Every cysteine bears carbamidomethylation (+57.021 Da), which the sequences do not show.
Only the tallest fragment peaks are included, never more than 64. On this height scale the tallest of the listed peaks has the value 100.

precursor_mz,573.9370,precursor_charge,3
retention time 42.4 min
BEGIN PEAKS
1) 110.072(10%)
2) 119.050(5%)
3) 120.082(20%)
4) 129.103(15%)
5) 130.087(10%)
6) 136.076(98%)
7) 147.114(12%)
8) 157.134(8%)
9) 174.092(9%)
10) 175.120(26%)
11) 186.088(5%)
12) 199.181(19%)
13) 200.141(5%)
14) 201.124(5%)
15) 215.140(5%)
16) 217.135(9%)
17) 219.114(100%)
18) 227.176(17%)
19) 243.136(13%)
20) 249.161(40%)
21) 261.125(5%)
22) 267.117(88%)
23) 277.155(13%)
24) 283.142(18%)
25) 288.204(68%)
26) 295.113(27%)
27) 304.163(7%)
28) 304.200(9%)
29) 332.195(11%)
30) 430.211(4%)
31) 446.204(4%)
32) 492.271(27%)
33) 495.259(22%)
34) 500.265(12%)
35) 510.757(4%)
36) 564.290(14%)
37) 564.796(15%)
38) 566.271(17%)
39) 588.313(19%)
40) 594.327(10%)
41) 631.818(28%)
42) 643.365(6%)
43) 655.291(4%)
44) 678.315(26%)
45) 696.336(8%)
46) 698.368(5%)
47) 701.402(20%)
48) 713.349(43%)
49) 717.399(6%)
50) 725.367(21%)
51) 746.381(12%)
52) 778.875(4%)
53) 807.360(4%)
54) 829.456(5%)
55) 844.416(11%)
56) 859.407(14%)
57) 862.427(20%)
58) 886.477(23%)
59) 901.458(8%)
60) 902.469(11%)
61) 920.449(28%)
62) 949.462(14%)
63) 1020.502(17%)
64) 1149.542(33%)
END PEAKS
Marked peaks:
147.114,y1 +K
332.195,y3 +GQ
495.259,y4 +Y
594.327,y5 +V
725.367,y6 +M
862.427,y7 +H
949.462,y8 +S
1020.502,y9 +A
510.757,y9++
1149.542,y10 +E
631.818,y11++ +I
713.349,y12++ +Y
778.875,y13++ +M
295.113,b2 +YM
129.103,y1-H2O
130.087,y1-NH3
566.271,y10-H2O++
267.117,a2
186.088,internal GQ
215.140,internal IE-CO
243.136,internal IE
249.161,internal YI-CO
277.155,internal YI
110.072,immonium H
136.076,immonium Y
Potential peptides: {"YMYIEASHMVYGQK": "99%"}
Modifications: none | Formula: C78H114N18O22S2 | Theoretical neutral mass: 1718.7796 Da | From protein: MAM domain-containing protein 2 (MAMDC2, Q7Z304) | Position in protein: 553-566 | Organism: Homo sapiens | Stretches of unproven order: G12-Q13

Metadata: The sample under study is from Homo sapiens. For these spectra the fragmentation method was HCD.